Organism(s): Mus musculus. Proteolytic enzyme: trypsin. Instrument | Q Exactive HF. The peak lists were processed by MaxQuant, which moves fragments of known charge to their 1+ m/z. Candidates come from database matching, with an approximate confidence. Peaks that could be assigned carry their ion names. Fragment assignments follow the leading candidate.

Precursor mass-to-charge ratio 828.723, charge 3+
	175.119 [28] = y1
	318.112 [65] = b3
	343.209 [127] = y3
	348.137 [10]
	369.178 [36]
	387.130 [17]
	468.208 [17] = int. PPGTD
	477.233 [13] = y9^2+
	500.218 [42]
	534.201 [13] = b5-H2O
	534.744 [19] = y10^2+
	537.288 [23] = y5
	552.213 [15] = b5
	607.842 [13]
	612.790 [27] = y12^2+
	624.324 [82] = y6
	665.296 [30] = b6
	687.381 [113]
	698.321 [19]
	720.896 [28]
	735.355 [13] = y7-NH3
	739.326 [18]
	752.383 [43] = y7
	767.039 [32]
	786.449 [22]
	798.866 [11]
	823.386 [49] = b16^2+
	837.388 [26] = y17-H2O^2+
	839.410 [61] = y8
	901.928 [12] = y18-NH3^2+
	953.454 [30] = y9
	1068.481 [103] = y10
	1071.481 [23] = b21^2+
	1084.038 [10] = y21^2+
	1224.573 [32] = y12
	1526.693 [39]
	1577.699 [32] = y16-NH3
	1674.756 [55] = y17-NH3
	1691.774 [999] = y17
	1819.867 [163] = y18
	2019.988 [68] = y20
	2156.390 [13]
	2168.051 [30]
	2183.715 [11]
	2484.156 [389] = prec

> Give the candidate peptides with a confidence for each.
ADMFSLKPPGTDGVDNSQSGHPAR
Conf.: high

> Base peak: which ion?
m/z 1691.774 is assigned as y17, that is, the last 17 residues (PPGTDGVDNSQSGHPAR), charge 1+.

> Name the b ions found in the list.
b3, b5, b6, b16 and b21.